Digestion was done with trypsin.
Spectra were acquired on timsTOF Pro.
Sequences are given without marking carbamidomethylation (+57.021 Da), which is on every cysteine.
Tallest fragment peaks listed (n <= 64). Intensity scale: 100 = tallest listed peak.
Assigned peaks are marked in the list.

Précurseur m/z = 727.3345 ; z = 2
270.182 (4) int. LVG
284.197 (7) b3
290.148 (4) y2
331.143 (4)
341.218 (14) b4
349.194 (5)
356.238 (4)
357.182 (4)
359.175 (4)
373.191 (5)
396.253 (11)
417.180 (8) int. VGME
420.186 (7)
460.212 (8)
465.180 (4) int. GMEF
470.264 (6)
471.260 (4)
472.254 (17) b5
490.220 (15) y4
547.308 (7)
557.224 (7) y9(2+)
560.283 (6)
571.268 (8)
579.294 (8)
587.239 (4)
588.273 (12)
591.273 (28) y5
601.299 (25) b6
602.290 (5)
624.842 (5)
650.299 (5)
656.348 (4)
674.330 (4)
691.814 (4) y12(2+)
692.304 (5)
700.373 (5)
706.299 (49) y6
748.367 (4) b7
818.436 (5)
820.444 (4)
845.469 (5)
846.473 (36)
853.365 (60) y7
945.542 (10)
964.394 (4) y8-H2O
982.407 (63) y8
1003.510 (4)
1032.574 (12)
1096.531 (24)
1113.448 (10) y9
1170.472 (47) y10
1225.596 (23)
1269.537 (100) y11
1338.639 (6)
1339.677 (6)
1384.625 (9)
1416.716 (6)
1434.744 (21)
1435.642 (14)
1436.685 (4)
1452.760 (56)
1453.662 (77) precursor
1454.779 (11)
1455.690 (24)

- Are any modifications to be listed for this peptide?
  Nope.

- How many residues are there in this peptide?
  The peptide has 13 residues.

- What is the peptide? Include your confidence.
  ALVGMEFDTAEDR
ID confidence: almost certain
Competing matches: none found

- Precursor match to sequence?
  We calculate m/z 727.3350, so the error is -0.7 ppm.

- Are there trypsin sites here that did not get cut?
  Zero.

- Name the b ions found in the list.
  b3, b4, b5, b6 and b7.